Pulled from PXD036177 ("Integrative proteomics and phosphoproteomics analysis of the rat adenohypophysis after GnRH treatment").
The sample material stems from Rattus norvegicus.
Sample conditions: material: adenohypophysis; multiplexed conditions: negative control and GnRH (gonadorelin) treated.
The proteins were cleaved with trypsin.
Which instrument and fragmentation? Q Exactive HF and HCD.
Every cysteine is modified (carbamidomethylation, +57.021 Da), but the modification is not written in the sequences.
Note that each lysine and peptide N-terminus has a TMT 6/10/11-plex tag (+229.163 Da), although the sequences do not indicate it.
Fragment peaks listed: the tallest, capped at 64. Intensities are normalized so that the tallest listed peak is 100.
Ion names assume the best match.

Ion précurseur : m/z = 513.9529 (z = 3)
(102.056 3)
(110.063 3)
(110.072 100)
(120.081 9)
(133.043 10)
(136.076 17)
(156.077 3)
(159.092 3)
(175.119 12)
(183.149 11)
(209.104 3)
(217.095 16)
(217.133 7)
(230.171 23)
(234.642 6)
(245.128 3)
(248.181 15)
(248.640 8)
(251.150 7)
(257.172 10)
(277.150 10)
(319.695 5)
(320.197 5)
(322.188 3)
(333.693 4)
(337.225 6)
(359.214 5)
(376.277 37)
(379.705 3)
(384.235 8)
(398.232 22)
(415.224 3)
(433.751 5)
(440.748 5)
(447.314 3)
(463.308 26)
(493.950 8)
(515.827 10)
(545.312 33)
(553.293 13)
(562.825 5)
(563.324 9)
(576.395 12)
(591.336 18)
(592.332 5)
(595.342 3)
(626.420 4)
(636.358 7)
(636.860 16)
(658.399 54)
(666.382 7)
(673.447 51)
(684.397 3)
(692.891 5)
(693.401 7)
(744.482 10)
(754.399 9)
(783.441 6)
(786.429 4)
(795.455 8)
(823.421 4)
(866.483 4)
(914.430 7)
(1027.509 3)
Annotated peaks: 110.072 immonium H; 120.081 immonium F; 133.043 immonium C(cam); 136.076 immonium Y; 230.171 whole tag; 257.172 y2 2+; 376.277 y1; 591.336 b3; 626.420 y3; 754.399 b4; 914.430 b5; 1027.509 b6
Peptide: FVDYCLHK - 0.99
PTMs: only the fixed ones
Chemical formula: C66[13C]8H112N14[15N]2O17S
Theoretical neutral mass: 1538.8321 Da
Explained intensity: 33%
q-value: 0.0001
Source protein: Serine/threonine-protein kinase TAO3 (Taok3, Q53UA7)
Residues: 253-260
Protein's organism: Rattus norvegicus
Observed mass: 1538.837 Da
Residues the ladder does not order: F1-D3